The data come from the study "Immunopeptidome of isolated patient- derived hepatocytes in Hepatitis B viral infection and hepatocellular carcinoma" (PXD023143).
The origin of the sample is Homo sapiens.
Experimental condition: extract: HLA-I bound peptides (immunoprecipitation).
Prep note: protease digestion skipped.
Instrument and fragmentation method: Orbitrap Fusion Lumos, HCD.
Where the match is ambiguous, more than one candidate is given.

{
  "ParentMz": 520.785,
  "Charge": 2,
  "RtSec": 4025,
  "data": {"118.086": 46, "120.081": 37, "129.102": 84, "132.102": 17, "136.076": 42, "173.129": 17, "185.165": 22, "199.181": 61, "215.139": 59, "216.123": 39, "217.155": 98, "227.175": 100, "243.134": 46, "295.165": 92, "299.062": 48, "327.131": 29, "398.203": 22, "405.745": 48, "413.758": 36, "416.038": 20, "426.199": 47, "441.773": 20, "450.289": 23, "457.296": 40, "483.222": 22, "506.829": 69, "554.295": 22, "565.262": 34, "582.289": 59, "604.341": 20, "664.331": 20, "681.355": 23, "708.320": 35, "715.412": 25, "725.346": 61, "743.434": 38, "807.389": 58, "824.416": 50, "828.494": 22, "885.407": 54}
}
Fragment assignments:
- 118.086: y1
- 215.139: a2
- 217.155: y2
- 243.134: b2
- 327.131: int. PDN
- 426.199: int. PDNV
- 483.222: int. PDNVG
- 582.289: int. PDNVGV
- 708.320: b7-17
- 725.346: b7
- 807.389: b8-17
- 824.416: b8
ID: LEPDNVGVVV
Confidence: 0.90
Competing matches: none found
Molecular formula: C46H77N11O16
Monoisotopic mass: 1039.5550 Da
Matched intensity: 36%
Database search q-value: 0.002
Protein: ATP synthase F(1) complex subunit alpha, mitochondrial (ATP5F1A, P25705)
Residues: 109-118
Taxon: Homo sapiens
Stretches of unproven order: L1-E2, P3-G7